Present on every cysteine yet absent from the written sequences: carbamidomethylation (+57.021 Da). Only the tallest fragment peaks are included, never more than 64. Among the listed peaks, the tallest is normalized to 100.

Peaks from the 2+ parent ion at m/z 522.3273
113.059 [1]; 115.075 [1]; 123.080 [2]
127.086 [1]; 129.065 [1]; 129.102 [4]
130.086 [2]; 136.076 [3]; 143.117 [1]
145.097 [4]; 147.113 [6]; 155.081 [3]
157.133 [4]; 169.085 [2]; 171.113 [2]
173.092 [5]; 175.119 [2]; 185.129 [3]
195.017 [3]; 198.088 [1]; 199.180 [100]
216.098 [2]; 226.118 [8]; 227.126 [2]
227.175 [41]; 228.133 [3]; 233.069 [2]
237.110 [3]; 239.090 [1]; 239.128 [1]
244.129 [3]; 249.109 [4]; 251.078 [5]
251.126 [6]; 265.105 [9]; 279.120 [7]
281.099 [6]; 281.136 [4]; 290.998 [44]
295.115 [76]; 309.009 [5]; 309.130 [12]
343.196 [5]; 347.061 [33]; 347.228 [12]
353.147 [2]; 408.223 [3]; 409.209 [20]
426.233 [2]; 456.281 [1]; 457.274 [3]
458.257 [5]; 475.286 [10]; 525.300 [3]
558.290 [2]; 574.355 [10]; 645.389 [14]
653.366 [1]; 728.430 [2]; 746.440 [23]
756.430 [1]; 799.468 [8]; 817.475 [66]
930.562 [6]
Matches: {"LLATAVQSLK": "secure"}
PTMs: none
Molecular formula: C47H86N12O14
Precursor error: +1.3 ppm
Explained intensity: 57%
Observed mass: 1042.640 Da
Explained peaks: a2 (199.180) | y8 (817.475) | b2 (227.175) | y7 (746.440) | y6 (645.389) | y3 (347.228) | y4 (475.286) | y5 (574.355) | int(ATA-H2O) (226.118) | y8-H2O (799.468) | y1 (147.113) | y9 (930.562) | int(AT) (173.092) | y4-NH3 (458.257) | int(ATAV) (343.196) | int(AT-CO) (145.097) | y1-H2O (129.102) | int(LA-CO) (157.133) | int(AT-H2O) (155.081) | int(ATA) (244.129) | int(VQ) (228.133) | int(LA) (185.129) | y4-H2O (457.274) | y1-NH3 (130.086) | int(AV) (171.113) | y7-H2O (728.430) | int(QS) (216.098) | int(AV-CO) (143.117) | int(QS-H2O) (198.088)

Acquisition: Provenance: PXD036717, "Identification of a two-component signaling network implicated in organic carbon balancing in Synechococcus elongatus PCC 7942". Organism: Synechococcus elongatus PCC 7942 = FACHB-805. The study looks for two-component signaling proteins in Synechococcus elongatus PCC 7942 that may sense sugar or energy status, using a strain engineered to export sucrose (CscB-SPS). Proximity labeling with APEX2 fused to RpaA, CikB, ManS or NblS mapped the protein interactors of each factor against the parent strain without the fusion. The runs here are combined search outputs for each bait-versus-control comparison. Sample details: strain: PCC 7942; material: cells; genotype: sucrose export strain (CscB-SPS); extract: streptavidin-enriched biotinylated proteins; comparison: ManS-APEX2 bait versus parent strain without fusion. Digestion protease: trypsin. The instrument in this experiment was Q Exactive. Fragment peaks have been charge-reduced to 1+ wherever their charge could be determined.